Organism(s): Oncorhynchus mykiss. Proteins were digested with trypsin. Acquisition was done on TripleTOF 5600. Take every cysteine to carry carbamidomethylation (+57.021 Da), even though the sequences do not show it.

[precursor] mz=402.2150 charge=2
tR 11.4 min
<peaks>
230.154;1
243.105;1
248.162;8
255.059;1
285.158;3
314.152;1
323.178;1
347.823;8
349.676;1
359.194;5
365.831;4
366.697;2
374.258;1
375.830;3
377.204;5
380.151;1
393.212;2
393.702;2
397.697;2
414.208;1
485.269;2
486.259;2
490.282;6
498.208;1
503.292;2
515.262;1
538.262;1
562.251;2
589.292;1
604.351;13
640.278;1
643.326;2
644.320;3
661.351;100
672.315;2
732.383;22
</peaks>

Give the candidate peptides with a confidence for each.
1. AAGNLETK, probability 0.99

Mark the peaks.
y2-H2O	230.15
y2	248.16
int(GNL)	285.16
y3-H2O	359.19
y7++	366.70
y3	377.20
prec-H2O++	393.21
prec-NH3++	393.70
y4	490.28
b6-H2O	538.26
y6-NH3	644.32
y6	661.35
y7	732.38

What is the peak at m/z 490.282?
The ion y4 gives the peak at m/z 490.282; it corresponds to the last 4 residues (LETK), charge 1+.